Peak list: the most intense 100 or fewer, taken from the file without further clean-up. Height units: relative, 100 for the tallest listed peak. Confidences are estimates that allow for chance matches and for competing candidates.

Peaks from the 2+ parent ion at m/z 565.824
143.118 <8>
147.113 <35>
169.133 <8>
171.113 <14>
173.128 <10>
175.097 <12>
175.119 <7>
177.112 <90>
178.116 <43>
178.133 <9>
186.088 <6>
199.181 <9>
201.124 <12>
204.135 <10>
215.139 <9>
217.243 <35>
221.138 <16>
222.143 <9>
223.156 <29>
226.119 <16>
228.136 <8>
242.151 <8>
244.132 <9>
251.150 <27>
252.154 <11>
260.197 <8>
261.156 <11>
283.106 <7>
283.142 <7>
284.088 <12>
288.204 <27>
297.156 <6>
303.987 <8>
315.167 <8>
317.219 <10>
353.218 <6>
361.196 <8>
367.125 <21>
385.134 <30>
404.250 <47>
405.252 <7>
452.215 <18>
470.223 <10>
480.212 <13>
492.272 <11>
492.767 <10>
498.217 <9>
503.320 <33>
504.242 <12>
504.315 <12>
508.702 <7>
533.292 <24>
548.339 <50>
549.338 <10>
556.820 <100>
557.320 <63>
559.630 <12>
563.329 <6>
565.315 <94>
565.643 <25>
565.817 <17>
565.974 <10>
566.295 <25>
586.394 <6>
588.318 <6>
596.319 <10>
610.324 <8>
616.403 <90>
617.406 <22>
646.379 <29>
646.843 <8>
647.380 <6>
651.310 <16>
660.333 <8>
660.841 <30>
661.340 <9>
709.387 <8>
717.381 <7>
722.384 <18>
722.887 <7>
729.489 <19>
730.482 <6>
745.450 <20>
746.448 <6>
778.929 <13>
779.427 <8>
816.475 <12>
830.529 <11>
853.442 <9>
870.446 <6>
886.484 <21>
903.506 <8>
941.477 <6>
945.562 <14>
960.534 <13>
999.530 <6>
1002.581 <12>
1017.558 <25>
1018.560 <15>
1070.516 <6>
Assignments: 147.113 = y1+, 186.088 = b2+, 226.119 = internal VSG-H2O, 244.132 = internal VSG, 260.197 = y2+, 283.106 = b3-H2O+, 284.088 = b3-NH3+, 317.219 = y3+, 385.134 = b4-NH3+, 404.250 = y4+, 405.252 = y4+ isotope, 498.217 = b5-NH3+, 503.320 = y5+, 556.820 = prec-H2O++, 557.320 = prec-H2O++ isotope, 610.324 = b6-H2O+, 616.403 = y6+, 617.406 = y6+ isotope, 709.387 = b7-H2O+, 729.489 = y7+, 830.529 = y8+, 853.442 = b9-H2O+, 945.562 = y9+, 1002.581 = y10+
Best match: QGDTILVSGLK
Assignment confidence: 99%
Other possibilities: n/a
Mods: none
Chemical formula: C49H87N13O17
Explained intensity: 33%
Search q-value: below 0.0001
Protein: Nucleoporin 210 (NUP210, F1MPW7)
Species: Bos taurus

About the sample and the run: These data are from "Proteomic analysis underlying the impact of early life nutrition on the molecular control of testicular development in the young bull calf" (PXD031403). Sampled organism(s): Bos taurus. Experimental condition: material: testes parenchyma. The digest was prepared with trypsin. Run on Q Exactive, fragmented with HCD.